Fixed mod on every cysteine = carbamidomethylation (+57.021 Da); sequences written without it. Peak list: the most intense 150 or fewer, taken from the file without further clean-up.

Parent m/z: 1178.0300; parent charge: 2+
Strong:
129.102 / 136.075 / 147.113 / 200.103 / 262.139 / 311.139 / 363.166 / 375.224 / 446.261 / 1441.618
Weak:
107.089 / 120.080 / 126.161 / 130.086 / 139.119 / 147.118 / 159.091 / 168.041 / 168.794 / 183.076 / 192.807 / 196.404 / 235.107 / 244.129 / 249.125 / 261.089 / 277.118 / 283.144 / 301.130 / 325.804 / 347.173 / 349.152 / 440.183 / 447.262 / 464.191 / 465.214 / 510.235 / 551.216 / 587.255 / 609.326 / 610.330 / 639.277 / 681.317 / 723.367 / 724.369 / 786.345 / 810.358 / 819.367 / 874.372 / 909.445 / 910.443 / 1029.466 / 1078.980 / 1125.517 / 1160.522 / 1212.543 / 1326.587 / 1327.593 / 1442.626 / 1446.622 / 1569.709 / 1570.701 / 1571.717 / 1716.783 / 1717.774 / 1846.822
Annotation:
y1: 147.11
y2: 262.14
y3: 375.22
y4: 446.26
y5: 609.33
y6: 723.37
y7: 909.45
y9: 1125.52
y10: 1212.54
y11: 1326.59
y12: 1441.62
y13: 1569.71
y14: 1716.78
b2: 200.10
b3: 363.17
b4: 510.24
b5: 639.28
b6: 786.35
b8: 1029.47
b12: 1446.62
y1-H2O: 129.10
y1-NH3: 130.09
y2-H2O: 244.13
b2-NH3: 183.08
internal YA: 235.11
internal FE-CO: 249.13
internal FE: 277.12
internal YF-CO: 283.14
internal WN: 301.13
internal YF: 311.14
internal NYA: 349.15
internal YFE: 440.18
internal WNY: 464.19
imm F: 120.08
imm Y: 136.08
imm W: 159.09
y4 13C: 447.26
y5 13C: 610.33
y6 13C: 724.37
y7 13C: 910.44
y11 13C: 1327.59
y12 13C: 1442.63
y13 13C: 1570.70
y13 13C2: 1571.72
y14 13C: 1717.77
Putative IDs:
  AQYFEFKDNSSEWNYALDK (prob. 99%)
Modifications: none; Molecular formula: C108H147N25O35; Monoisotopic mass: 2354.0491 Da; Error: -1.6 ppm; Precursor neutral mass: 2354.045 Da; Residues the ladder does not order: A1-Q2, S11-E12

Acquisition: Source organism: Prevotella intermedia ATCC 25611 = DSM 20706. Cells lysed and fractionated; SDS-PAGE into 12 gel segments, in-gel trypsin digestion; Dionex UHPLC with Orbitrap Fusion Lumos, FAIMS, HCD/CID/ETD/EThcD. Sample conditions: strain: ATCC 25611. Proteolytic enzyme: trypsin. Source instrument: Orbitrap Fusion Lumos.